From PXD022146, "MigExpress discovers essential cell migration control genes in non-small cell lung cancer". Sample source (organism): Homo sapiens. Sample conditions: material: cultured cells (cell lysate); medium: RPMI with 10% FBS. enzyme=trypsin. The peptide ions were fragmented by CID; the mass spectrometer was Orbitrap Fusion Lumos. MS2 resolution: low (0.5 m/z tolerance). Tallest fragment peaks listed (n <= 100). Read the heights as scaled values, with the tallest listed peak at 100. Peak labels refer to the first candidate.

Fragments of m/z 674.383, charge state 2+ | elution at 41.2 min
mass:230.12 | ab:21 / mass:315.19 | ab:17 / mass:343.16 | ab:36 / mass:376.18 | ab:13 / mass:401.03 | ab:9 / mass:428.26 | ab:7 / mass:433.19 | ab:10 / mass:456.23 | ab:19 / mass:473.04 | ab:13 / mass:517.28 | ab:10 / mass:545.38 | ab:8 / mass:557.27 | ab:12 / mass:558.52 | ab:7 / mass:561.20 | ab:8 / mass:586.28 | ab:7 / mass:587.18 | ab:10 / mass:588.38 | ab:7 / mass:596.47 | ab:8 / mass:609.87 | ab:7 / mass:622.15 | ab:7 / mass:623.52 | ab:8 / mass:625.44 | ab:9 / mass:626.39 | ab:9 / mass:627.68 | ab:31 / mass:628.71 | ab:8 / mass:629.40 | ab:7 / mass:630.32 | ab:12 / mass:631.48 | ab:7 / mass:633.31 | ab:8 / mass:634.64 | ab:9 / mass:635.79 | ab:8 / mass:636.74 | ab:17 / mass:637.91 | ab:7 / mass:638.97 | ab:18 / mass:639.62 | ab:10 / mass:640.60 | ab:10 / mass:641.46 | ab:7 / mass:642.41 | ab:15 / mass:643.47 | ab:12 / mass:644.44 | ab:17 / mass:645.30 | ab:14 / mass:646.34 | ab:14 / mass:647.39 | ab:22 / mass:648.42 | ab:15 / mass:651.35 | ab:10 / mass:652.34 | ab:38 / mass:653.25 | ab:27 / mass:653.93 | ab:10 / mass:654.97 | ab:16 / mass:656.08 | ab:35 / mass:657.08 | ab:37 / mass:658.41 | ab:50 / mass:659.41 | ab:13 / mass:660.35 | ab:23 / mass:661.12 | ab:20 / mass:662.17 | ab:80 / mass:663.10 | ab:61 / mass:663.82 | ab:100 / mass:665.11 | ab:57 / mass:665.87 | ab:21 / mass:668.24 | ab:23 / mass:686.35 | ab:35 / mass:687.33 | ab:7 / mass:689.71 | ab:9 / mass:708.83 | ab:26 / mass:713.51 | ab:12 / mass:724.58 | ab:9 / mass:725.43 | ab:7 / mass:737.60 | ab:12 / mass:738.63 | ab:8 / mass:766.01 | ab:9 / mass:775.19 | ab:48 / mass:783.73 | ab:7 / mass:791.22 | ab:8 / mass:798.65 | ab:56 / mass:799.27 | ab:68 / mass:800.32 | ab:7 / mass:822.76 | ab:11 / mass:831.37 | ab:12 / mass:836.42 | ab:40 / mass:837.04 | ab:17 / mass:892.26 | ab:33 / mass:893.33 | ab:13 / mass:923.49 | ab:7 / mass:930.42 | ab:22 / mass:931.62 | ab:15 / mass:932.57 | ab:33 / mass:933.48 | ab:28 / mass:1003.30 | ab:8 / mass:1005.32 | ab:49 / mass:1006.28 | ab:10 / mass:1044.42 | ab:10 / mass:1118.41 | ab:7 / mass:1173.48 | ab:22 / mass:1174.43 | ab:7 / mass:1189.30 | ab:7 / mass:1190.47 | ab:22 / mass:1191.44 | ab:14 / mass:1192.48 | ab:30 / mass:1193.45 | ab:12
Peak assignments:
y5 662.17
y6 +E 791.22
y7 +T 892.26
y8 +I 1005.32
b1 +[TMT6plex]-L 343.16
b2 +I 456.23
b3 +T 557.27
b4 +E 686.35
b5 +L 799.27
b6 +M 930.42
b7 +N 1044.42
b8 +E 1173.48
y3-NH3 401.03
b4-H2O 668.24
a1 315.19
a2 428.26
parent-H2O++ 665.11
b4 M+1 687.33
b5 M+1 800.32
y7 M+1 893.33
y8 M+1 1006.28
b8 M+1 1174.43
Top candidate: [TMT6plex]-LITELMNER (prob. 0.98)
PTMs: a TMT 6/10/11-plex tag on the N-terminus
Monoisotopic mass: 1346.7431 Da
Protein match: DNA endonuclease RBBP8 (RBBP8, Q99708)
Residues: 116-124
Residues the ladder does not order: none